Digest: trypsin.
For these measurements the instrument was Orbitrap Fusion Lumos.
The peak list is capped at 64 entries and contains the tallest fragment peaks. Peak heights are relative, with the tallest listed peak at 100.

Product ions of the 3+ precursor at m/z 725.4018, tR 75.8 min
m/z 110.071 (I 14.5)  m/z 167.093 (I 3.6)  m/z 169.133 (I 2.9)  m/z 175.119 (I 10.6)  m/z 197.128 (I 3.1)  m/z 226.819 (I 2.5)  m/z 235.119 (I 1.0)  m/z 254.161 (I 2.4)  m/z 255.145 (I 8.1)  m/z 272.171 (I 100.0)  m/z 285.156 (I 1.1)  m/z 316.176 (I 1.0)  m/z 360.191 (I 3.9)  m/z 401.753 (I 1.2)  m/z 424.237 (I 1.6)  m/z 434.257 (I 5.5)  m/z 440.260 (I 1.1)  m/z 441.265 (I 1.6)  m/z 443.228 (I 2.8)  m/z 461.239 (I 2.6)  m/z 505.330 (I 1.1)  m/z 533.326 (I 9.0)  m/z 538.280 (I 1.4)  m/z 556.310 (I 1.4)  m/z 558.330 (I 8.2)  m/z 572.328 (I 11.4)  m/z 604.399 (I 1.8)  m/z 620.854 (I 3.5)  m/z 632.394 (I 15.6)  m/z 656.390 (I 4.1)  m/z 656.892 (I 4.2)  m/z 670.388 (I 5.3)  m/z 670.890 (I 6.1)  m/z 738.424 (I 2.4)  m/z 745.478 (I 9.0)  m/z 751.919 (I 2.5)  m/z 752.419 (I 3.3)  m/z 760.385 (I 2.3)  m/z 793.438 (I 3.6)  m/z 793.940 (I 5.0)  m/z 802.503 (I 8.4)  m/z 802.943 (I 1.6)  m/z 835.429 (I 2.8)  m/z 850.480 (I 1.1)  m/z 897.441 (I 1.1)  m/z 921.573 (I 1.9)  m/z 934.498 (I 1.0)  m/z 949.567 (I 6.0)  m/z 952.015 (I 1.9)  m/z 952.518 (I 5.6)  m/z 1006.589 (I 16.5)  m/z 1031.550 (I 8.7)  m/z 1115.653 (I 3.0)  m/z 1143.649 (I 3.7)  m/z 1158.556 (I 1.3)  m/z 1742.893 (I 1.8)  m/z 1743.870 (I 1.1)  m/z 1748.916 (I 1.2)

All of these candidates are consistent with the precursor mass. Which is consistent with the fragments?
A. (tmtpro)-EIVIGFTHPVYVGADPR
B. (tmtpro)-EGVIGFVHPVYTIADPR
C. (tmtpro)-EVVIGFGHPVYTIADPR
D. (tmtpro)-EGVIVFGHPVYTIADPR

Candidate C, (tmtpro)-EVVIGFGHPVYTIADPR. Matched b and y ion counts: 4 for A, 13 for B, 18 for C and 15 for D.

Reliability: 0.99
Peak assignments: 110.071 is immonium H, 169.133 is internal-PV-CO, 175.119 is y1, 197.128 is internal-PV, 235.119 is internal-HP, 254.161 is y2-H2O, 255.145 is y2-NH3, 272.171 is y2, 360.191 is internal-PVY, 434.257 is b1, 461.239 is internal-PVYT, 505.330 is a2, 533.326 is b2, 572.328 is b8++, 604.399 is a3, 620.854 is b9++, 632.394 is b3, 670.388 is b10++, 670.890 is b10++ 13C, 745.478 is b4, 751.919 is b11++, 752.419 is b11++ 13C, 793.438 is b12-H2O++, 793.940 is b12-H2O++ 13C, 802.503 is b5, 835.429 is y7, 921.573 is a6, 934.498 is y8, 949.567 is b6, 952.015 is b15++, 1006.589 is b7, 1031.550 is y9, 1115.653 is a8, 1143.649 is b8